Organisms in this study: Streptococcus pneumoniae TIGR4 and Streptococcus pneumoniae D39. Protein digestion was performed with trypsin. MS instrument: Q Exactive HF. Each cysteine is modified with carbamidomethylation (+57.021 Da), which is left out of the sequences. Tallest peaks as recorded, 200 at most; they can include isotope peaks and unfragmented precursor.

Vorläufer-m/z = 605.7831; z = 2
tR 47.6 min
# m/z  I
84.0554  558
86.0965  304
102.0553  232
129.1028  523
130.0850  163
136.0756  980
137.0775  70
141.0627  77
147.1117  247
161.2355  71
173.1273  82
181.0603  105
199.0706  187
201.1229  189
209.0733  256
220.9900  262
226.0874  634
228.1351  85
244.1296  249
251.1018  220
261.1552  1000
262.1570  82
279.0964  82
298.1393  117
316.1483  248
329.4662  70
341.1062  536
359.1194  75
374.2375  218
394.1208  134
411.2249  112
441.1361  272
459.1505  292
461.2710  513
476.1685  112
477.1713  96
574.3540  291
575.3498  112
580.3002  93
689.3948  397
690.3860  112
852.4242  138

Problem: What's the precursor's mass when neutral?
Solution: It is 1209.552 Da, since (m/z − 1.00728) × 2 gives that value.

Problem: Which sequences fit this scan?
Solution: ENDYDLSINK
P(correct): 0.99
Close rivals: nothing close

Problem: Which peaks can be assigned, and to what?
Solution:
ion	m/z
immonium L/I	86.10
a1	102.06
y1-18	129.10
y1-17	130.09
immonium Y	136.08
immonium Y 13C	137.08
y1	147.11
int(LS-28)	173.13
int(LS)	201.12
int(IN)	228.14
y2-17	244.13
int(DY-28)	251.10
y2	261.16
y2 13C	262.16
int(DY)	279.10
int(DLS-18)	298.14
int(DLS)	316.15
b3-18	341.11
b3	359.12
y3	374.24
int(DYD)	394.12
y4	461.27
y5	574.35

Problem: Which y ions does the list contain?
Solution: y1, y2, y3, y4 and y5.

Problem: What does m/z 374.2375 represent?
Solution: m/z 374.2375: y3, the last 3 residues (INK), charge 1+.

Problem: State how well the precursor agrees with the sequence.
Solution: The expected m/z is 605.7829, making the error +0.2 ppm.